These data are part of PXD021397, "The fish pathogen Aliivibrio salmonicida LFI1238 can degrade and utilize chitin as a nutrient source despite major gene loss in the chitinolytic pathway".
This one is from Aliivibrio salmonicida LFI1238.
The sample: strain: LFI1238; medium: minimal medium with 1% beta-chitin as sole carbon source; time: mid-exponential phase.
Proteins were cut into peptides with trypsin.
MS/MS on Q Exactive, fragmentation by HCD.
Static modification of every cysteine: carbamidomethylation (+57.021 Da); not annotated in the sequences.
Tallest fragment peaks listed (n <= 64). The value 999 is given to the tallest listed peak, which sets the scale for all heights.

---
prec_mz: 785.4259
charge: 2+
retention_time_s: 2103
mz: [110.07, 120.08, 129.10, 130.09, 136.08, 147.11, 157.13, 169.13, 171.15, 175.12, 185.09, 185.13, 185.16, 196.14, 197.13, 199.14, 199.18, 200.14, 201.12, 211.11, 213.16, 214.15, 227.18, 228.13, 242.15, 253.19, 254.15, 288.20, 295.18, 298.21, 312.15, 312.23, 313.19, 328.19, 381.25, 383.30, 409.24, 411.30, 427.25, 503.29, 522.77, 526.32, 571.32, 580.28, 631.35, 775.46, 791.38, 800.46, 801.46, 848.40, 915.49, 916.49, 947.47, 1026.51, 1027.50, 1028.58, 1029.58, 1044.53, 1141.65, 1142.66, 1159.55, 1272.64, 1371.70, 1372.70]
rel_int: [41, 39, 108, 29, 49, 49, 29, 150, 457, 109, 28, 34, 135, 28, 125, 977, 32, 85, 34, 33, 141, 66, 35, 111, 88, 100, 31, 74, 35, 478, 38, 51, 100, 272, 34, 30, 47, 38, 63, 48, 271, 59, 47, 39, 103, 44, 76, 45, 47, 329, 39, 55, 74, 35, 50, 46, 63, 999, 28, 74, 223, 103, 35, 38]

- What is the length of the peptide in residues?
  15 amino acid residues.

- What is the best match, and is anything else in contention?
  {"VVVLDPVGCGASQLR": "high"}

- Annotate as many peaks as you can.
  y1 (175.12); y2 (288.20); y4 (503.29); y6 (631.35); y7 (791.38); y8 (848.40); y9 (947.47); y10 (1044.53); y10++ (522.77); y11 (1159.55); y11++ (580.28); y12 (1272.64); y13 (1371.70); b2 (199.14); b3 (298.21); b4 (411.30); b5 (526.32); y10-H2O (1026.51); y10-NH3 (1027.50); a2 (171.15); a4 (383.30); internal-PV-CO (169.13); internal-VL-CO (185.16); internal-PV (197.13); internal-VL (213.16); internal-QL-CO (214.15); internal-QL (242.15); internal-PVG (254.15); internal-DPV (312.15); internal-VVL (312.23); internal-VLD (328.19); internal-VVLD (427.25); y13 isotope (1372.70)

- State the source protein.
  Hydroxyethylthiazole kinase (thiM, B6ERB4), residues 90 to 104.

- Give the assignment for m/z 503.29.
  The m/z 503.29 peak is y4, meaning the last 4 residues (SQLR), charge 1+.

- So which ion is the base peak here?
  The signal at m/z 1044.53 is annotated y10: the last 10 residues (PVGCGASQLR), charge 1+.

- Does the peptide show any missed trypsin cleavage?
  It has none.